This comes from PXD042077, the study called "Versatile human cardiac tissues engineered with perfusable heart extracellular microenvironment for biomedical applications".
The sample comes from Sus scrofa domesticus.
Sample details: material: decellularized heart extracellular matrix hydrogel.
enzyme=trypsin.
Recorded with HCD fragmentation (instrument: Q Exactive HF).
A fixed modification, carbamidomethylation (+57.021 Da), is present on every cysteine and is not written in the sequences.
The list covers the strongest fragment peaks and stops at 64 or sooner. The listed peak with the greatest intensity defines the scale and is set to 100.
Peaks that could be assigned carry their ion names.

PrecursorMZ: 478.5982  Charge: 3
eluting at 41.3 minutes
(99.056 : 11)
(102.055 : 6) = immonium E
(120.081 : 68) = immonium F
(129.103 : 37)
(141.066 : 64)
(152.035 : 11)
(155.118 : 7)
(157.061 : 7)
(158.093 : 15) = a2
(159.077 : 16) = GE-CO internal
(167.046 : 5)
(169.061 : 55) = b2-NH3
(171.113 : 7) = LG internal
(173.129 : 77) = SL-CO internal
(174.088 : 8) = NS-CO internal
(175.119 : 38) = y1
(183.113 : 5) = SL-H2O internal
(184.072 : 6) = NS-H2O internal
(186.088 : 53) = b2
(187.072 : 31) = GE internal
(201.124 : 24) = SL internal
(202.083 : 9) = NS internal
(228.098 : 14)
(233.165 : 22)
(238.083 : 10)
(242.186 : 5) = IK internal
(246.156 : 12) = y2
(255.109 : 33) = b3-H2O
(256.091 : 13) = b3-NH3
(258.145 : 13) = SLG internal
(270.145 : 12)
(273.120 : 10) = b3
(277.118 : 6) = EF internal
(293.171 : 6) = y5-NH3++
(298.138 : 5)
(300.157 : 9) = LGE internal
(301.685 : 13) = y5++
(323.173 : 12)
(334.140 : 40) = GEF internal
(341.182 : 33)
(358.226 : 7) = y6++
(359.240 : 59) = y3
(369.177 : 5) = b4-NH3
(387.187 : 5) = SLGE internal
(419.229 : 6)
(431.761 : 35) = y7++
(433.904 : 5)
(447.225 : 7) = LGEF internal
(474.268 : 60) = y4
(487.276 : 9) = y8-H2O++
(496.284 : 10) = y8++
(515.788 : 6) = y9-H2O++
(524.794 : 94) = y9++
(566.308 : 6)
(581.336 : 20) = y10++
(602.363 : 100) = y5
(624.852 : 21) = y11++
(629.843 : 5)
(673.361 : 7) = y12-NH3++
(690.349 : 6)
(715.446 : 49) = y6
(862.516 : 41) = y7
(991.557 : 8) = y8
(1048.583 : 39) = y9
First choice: ANSLGEFIKDLAR
ID confidence: 99%
Mods: none
Molecular formula: C63H104N18O20
Mass error: +3.7 ppm
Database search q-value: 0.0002
Neutral mass: 1432.773 Da
Residues the ladder does not order: A1-N2